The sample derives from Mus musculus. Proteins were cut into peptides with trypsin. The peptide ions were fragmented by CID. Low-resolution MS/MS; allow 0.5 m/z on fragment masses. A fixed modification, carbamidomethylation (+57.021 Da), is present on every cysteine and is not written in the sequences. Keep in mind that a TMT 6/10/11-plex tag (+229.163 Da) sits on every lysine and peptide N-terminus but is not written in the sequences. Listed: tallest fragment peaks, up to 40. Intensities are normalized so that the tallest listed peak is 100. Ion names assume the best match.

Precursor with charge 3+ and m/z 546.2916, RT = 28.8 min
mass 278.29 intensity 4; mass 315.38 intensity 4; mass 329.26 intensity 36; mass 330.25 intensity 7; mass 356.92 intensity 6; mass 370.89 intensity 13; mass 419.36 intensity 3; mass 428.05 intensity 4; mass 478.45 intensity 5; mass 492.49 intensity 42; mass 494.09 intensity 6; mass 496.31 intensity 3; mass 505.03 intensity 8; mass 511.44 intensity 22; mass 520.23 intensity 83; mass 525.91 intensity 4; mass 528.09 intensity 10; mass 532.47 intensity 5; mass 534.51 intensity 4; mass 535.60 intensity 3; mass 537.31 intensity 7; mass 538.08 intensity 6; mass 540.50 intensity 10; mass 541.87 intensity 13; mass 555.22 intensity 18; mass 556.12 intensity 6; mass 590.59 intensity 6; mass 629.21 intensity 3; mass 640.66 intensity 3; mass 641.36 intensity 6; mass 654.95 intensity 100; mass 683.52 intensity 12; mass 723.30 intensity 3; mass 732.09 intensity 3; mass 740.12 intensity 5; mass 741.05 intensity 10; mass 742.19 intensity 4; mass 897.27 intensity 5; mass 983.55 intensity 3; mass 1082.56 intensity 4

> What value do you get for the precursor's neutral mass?
The value is 1635.853 Da, the product of (m/z − 1.00728) and 3.

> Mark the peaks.
329.26 -> y3 | 370.89 -> b5++ | 492.49 -> b8++ | 540.50 -> prec-H2O+++ | 541.87 -> b9++ | 555.22 -> y5 | 556.12 -> y5 isotope | 654.95 -> b11++ | 683.52 -> b12++ | 897.27 -> y9 | 983.55 -> b8 | 1082.56 -> b9

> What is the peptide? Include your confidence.
RPAGEGGEVPEGPR
Certainty: near certain